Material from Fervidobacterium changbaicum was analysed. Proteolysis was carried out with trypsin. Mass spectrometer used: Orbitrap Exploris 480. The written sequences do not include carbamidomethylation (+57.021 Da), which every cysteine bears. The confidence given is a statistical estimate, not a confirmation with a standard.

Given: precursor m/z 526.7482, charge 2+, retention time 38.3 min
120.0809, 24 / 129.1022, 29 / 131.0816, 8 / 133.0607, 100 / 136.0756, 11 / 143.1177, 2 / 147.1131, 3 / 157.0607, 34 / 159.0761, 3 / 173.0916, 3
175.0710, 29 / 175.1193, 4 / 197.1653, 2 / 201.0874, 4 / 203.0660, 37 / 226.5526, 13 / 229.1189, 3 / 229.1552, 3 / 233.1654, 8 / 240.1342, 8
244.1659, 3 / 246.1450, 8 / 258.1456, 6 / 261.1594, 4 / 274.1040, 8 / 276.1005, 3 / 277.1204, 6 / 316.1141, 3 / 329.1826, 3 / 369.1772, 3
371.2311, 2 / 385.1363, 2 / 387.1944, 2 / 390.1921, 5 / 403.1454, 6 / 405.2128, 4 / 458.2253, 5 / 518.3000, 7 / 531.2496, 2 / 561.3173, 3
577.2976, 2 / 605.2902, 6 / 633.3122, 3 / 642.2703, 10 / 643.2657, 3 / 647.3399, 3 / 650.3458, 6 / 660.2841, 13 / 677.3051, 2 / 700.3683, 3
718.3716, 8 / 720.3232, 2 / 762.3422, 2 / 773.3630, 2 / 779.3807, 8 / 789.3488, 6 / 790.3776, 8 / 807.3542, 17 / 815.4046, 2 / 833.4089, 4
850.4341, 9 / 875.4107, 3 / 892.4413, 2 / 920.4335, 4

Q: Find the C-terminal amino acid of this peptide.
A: Asparagine, symbol N.

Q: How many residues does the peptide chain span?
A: Residues: 9.

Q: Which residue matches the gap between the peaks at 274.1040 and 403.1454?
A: The gap is 129.0414, which matches glutamate (E), residue mass 129.0426.

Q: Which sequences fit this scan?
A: SDAEKEFLN
Conf.: secure

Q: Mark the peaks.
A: 133.0607 y1, 203.0660 b2, 175.0710 a2, 120.0809 imm. F, 807.3542 b7, 660.2841 b6, 642.2703 b6-H2O, 850.4341 y7, 274.1040 b3, 779.3807 y6, 246.1450 y2, 240.1342 int(EK-H2O), 233.1654 int(FL-CO), 518.3000 int(KEFL), 650.3458 y5, 403.1454 b4, 789.3488 b7-H2O, 258.1456 int(EK), 277.1204 int(EF), 458.2253 int(AEKE), 201.0874 int(AE), 833.4089 y7-NH3, 405.2128 int(KEF), 920.4335 b8, 261.1594 int(FL), 229.1189 y2-NH3, 329.1826 int(AEK), 173.0916 int(AE-CO), 643.2657 b6-NH3, 316.1141 int(DAE), 531.2496 b5, 385.1363 b4-H2O, 892.4413 a8

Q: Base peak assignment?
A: m/z 133.0607, ion y1, the last residue (N), charge 1+.

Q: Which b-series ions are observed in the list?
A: b2, b3, b4, b5, b6, b7 and b8.